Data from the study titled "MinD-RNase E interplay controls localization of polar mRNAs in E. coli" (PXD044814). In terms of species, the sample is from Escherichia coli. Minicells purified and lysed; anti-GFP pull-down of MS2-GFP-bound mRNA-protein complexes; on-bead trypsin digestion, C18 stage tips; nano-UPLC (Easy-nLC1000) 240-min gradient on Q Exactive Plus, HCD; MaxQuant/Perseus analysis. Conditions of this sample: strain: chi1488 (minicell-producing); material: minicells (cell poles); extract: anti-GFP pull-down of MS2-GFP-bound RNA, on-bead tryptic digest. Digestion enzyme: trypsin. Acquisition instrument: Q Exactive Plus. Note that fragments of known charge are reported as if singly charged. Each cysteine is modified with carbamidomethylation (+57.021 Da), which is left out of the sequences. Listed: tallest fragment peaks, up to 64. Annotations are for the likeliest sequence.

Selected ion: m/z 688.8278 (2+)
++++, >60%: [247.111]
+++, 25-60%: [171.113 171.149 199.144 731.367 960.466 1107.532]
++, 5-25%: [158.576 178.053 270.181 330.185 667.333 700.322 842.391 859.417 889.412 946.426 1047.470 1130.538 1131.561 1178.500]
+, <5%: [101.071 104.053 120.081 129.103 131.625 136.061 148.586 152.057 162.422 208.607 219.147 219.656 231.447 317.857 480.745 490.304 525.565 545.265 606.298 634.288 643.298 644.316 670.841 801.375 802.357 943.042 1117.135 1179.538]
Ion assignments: 247.11 (y_2), 199.14 (b_2), 171.15 (a_2), 1130.54 (b_11), 1047.47 (y_10), 946.43 (y_9), 889.41 (y_8), 330.19 (b_3), 1178.50 (y_11), 104.05 (imm. M)
Possible peptides: {"VVMTGPSKDNTPM": "possible"}
Neutral mass: 1375.641 Da